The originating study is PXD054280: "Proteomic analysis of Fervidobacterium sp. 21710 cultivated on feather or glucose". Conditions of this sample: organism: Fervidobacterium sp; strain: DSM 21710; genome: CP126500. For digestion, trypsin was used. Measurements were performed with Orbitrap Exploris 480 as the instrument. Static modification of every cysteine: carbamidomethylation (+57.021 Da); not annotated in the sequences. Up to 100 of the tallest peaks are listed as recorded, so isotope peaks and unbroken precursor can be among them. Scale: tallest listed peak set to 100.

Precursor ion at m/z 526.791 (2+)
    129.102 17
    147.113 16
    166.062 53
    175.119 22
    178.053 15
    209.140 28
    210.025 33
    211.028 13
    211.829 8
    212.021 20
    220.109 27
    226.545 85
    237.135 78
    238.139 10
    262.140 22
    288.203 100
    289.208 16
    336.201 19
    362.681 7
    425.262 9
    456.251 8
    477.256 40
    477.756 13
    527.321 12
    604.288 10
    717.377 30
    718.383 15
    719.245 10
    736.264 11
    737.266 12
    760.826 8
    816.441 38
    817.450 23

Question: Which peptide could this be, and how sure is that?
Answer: VHVIENVDK (confidence 99%)

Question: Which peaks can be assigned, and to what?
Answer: y1-H2O at 129.10, y1 at 147.11, a2 at 209.14, b2 at 237.14, b2 isotope at 238.14, y2 at 262.14, b3 at 336.20, y8++ at 477.26, y8++ isotope at 477.76, y5 at 604.29, y6 at 717.38, y6 isotope at 718.38, y7 at 816.44, y7 isotope at 817.45